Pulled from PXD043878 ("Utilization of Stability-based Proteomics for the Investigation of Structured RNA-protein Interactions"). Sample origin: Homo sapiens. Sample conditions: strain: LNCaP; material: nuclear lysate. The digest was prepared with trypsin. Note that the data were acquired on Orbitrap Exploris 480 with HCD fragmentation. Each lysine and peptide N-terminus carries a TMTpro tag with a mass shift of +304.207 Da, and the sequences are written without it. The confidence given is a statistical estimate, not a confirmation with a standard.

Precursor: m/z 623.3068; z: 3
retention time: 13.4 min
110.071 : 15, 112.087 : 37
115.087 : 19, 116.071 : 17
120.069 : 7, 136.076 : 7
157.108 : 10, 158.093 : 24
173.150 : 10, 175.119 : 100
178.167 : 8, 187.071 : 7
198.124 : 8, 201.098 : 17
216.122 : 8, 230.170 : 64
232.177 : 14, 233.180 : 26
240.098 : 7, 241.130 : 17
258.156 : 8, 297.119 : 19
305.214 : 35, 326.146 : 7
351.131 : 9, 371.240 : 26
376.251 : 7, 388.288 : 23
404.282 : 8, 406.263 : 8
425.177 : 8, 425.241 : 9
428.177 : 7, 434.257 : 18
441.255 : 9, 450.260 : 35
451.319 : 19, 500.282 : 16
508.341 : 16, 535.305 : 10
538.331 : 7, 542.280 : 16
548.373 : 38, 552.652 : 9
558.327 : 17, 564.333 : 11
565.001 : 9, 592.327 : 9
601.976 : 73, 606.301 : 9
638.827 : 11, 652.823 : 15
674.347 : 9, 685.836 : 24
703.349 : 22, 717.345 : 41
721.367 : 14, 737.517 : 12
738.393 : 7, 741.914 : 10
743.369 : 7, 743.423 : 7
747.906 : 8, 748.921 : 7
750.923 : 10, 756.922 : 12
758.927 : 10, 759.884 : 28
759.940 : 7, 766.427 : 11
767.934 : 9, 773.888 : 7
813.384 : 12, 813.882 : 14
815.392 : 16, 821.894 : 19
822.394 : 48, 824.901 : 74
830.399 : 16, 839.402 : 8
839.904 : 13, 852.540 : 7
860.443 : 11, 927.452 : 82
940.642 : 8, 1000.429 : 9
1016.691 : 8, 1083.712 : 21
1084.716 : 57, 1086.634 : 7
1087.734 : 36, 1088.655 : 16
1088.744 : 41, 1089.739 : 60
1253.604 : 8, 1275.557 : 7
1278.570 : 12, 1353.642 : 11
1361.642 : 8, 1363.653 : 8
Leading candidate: ETGERPSNEEIM[Oxidation]R, probability 0.99
Modifications: oxidation on M12; Molecular formula: C69[13C]7H127N21[15N]2O29S; Monoisotopic mass: 1866.9066 Da; Precursor mass error: -4.3 ppm; Matched intensity: 31%; Bonds covered: 8 of 12; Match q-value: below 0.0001; Taxon: Homo sapiens; Precursor neutral mass: 1866.899 Da
Peak labels: 175.119 y1, 434.257 b1, 535.305 b2, 592.327 b3, 721.367 b4, 652.823 b9 2+, 717.345 b10 2+, 773.888 b11 2+, 157.108 y1-H2O, 158.093 y1-NH3, 258.156 y2-CH4SO, 371.240 y3-CH4SO, 500.282 y4-CH4SO, 743.369 y6-CH4SO, 830.399 y7-CH4SO, 927.452 y8-CH4SO, 860.443 b5-NH3, 406.263 a1, 564.333 a3, 601.976 precursor-CH4SO 3+, 112.087 R-NH3 immonium, 305.214 intact tag